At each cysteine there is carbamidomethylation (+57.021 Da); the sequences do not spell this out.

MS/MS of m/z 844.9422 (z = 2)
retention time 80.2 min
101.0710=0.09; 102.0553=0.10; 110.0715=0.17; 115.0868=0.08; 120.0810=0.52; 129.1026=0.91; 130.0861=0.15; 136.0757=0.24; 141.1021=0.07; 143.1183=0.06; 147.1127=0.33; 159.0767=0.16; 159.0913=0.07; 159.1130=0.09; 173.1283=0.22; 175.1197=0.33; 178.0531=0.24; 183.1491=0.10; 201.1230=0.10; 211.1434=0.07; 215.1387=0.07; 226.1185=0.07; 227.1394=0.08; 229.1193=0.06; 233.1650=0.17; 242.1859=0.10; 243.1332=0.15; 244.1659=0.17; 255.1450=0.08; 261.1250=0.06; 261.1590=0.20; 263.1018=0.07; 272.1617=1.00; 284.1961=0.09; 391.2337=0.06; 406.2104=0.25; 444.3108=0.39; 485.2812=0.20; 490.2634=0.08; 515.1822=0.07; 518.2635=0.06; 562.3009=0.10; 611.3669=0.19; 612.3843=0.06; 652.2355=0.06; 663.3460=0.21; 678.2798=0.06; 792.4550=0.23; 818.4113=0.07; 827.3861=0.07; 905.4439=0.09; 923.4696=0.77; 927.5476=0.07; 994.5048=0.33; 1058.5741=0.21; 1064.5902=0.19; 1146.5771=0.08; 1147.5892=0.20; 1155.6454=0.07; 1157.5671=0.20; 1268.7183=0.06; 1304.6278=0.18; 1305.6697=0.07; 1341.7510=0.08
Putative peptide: TGIIFYAPYTGVCVK
Chance of being right: 0.99
Modifications: only the fixed ones | Theoretical neutral mass: 1687.8644 Da | Organism: Homo sapiens | Order not shown by the fragments: T1-G2, P8-Y9, G11-V12, C13-V14
What each peak is: 120.0810 = F immonium, 129.1026 = y1-H2O, 130.0861 = y1-NH3, 136.0757 = Y immonium, 147.1127 = y1, 159.0767 = b2, 233.1650 = int IF-CO, 244.1659 = a3, 261.1250 = int PY, 261.1590 = int IF, 272.1617 = b3, 284.1961 = int GII, 406.2104 = y3, 518.2635 = int PYTGV, 562.3009 = y5, 663.3460 = y6, 905.4439 = y8-H2O, 923.4696 = y8, 994.5048 = y9, 1157.5671 = y10, 1304.6278 = y11

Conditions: The sample originates from Homo sapiens. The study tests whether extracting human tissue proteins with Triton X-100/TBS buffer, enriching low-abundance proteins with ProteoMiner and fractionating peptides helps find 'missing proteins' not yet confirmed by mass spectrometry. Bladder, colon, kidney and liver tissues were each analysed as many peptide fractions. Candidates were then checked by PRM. Experimental condition: material: colon tissue; method: LC-MS/MS, Q Exactive HF. The method of fragmentation was HCD.